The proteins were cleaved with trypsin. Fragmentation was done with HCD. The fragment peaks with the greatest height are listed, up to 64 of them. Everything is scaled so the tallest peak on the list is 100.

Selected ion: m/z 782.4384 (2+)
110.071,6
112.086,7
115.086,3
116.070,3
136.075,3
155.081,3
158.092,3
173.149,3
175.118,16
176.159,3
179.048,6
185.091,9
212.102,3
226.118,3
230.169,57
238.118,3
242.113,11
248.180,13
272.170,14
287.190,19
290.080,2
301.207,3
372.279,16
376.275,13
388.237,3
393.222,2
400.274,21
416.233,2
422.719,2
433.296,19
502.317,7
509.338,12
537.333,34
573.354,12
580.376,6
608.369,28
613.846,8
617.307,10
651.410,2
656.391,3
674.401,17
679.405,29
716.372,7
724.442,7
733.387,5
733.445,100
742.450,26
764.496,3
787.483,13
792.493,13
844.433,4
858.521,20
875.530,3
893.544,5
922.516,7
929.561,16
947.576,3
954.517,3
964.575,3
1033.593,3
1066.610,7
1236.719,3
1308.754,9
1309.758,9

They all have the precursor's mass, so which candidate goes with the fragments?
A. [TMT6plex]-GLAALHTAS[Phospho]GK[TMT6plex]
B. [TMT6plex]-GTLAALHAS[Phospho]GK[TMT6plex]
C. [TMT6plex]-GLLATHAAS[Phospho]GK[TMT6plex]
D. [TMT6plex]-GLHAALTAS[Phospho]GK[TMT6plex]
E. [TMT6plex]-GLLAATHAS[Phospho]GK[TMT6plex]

D ([TMT6plex]-GLHAALTAS[Phospho]GK[TMT6plex]).

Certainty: almost certain
Fragment ions:
Imm-H 110.071
whole tag 230.169
b1 287.190
a2 372.279
y1 376.275
internal LHAA 393.222
b2 400.274
y2 433.296
y3-H3PO4 502.317
a3 509.338
b3 537.333
y4-H3PO4 573.354
a4 580.376
b4 608.369
a5 651.410
y5-H3PO4 674.401
b5 679.405
precursor-H3PO4++ 733.445
a6 764.496
y6-H3PO4 787.483
b6 792.493
y7-H3PO4 858.521
b7-H2O 875.530
b7 893.544
y8-H3PO4 929.561
b8 964.575
b9-H3PO4 1033.593
y9-H3PO4 1066.610